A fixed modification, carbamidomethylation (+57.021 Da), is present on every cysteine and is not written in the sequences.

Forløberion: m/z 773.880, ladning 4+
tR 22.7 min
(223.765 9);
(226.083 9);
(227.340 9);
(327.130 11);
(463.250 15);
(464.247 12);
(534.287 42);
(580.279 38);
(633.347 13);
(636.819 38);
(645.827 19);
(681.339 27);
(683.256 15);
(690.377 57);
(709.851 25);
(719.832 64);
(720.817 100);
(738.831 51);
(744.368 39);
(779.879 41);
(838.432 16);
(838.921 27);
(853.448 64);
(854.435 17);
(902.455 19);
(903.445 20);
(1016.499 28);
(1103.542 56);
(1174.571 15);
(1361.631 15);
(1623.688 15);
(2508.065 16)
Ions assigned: {"y5": 463.250, "y6": 534.287, "y7": 633.347, "y8": 690.377, "y9": 853.448, "y10": 1016.499, "y11": 1103.542, "y12": 1174.571, "y28+++": 903.445, "b9": 902.455, "b13++": 645.827, "b14++": 681.339, "b15++": 709.851, "b18++": 838.432, "b12-H2O++": 580.279, "b13-H2O++": 636.819, "b16-H2O++": 744.368, "b17-H2O++": 779.879}
Proposed sequence: DVIGHGSHVSSTIAGSAVENASYYGVASGTAK, highly likely, 90%
Bonds covered: 14 of 31

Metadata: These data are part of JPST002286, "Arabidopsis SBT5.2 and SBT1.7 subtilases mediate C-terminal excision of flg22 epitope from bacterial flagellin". Recorded for this sample: organism: Arabidopsis thaliana; strain: Columbia; material: native 2D gel piece of submerged culture medium; genotype: wild type; medium: B5 liquid medium with 1% sucrose; extract: in-gel Lys-C/trypsin digest; in-gel activity: highest active spot. The digesting enzyme was trypsin. Spectra were acquired by HCD fragmentation; the instrument was Q Exactive.